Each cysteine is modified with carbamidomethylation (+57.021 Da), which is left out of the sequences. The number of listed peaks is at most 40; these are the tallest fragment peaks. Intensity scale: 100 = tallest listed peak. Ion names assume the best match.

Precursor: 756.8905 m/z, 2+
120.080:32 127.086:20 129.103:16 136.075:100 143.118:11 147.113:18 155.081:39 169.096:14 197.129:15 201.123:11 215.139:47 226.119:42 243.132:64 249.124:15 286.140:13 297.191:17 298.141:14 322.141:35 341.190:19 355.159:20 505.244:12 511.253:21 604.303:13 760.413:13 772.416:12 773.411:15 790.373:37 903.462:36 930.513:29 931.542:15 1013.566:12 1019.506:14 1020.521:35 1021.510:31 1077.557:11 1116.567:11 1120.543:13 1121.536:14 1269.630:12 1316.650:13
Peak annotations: {"120.080": "Imm-F", "129.103": "y1-H2O", "147.113": "y1", "197.129": "b2", "286.140": "internal-GEV", "298.141": "internal-PAE", "505.244": "y5", "511.253": "b5", "604.303": "y6", "790.373": "y8", "903.462": "y9", "1116.567": "y11", "1316.650": "y13"}
Sequence: VPAENVLGEVGD(-h2o)GFK
ID confidence: 85%
Mass error: +2.9 ppm; Share of listed intensity explained: 27%; Bonds covered: 8 of 14; Protein match: Very long-chain specific acyl-CoA dehydrogenase, mitochondrial (Acadvl, P45953); Residues: 317-331; Protein's organism: Rattus norvegicus; Precursor neutral mass: 1511.766 Da

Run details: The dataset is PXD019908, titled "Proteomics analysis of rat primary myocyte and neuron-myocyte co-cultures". The sample analysed here came from Rattus norvegicus. Experimental condition: material: neonatal cardiomyocyte and sympathetic neuron co-culture cells; treatment: co-culture with sympathetic stellate neurons. Digestion protease: trypsin. The spectra were recorded on Q Exactive.